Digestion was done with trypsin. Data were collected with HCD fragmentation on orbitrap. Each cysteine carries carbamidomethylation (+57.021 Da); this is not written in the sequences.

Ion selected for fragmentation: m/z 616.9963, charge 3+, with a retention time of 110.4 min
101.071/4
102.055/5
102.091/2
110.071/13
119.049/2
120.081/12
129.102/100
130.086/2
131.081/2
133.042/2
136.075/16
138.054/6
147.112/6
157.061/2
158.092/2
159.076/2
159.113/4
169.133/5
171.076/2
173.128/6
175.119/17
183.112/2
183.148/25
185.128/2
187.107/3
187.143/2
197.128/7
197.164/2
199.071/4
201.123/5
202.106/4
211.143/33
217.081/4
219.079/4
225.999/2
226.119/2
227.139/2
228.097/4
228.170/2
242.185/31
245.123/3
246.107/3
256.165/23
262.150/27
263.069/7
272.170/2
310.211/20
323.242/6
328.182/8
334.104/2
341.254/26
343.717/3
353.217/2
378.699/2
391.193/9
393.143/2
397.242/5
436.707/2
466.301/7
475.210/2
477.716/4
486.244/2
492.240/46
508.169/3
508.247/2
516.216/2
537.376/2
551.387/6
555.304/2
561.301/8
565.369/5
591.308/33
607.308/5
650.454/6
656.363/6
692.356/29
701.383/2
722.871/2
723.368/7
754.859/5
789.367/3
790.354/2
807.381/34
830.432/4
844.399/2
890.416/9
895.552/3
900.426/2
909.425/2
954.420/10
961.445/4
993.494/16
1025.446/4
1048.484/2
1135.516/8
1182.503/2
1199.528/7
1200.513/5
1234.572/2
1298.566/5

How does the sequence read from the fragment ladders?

Neutral mass 1847.967 Da (precursor m/z 616.9963, 3+).

The y-ion series, read from the C-terminus, with a start of 19.018 (water plus a proton):
y1 175.119: +156.101 = R
y2 262.150: +87.031 = S
y3 391.193: +129.043 = E
y4 492.240: +101.047 = T
y5 591.308: +99.068 = V
y6 692.356: +101.048 = T
y7 807.381: +115.025 = D
y8 954.420: +147.039 = M(+15.99)
y9 1025.446: +71.026 = A
y11 1199.528: +174.082 = perhaps S + S
The last y ion falls 649.45 short of MH+, which corresponds to residues not identified by this step

b series, N-terminal residue first, counted from a proton (1.007):
b2 242.185: +241.178 = a gap that could be K + L/I
b3 341.254: +99.069 = V
b5 551.387: +210.133 = a gap that could be L/I + P
b6 650.454: +99.067 = V
b ion 895.552: +245.098 = a gap that could be M + N

Partial sequence: [241.178 Da]V[210.133 Da]V[174.082 Da]AM(+15.99)DTVTESR.

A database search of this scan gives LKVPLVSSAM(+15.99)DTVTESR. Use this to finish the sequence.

241.178 Da is LK, whose residues add up to 241.179.
210.133 Da is PL, whose residues add up to 210.137.
174.082 Da is SS, whose residues add up to 174.064.
Total: 1847.966 Da calculated, 1847.967 Da from the precursor.

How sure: 0.99
Ions assigned:
mz,ion
175.12,y1
262.15,y2
391.19,y3
492.24,y4
591.31,y5
692.36,y6
807.38,y7
954.42,y8
477.72,y8^2
1025.45,y9
1199.53,y11
1298.57,y12
754.86,y14^2
242.19,b2
341.25,b3
551.39,b5
650.45,b6
895.55,b9
158.09,y1-NH3
245.12,y2-NH3
475.21,y4-NH3
789.37,y7-H2O
790.35,y7-NH3
890.42,y8-CH4SO
1048.48,y10-CH4SO
1135.52,y11-CH4SO
1182.50,y11-NH3
323.24,b3-H2O
211.14,b4-NH3^2
131.08,internal-SA-CO
159.08,internal-SA
159.11,internal-VS-CO
169.13,internal-VP-CO
173.13,internal-TV-CO
183.11,internal-TV-H2O
187.11,internal-VS
197.13,internal-VP
199.07,internal-DT-H2O
201.12,internal-TV
217.08,internal-DT
219.08,internal-AM(+15.99)
228.10,internal-SSA-H2O
228.17,internal-KV
246.11,internal-SSA
263.07,internal-M(+15.99)D
310.21,internal-VPL
334.10,internal-AM(+15.99)D
393.14,internal-SSAM(+15.99)
397.24,internal-PLVS
102.06,imm(E)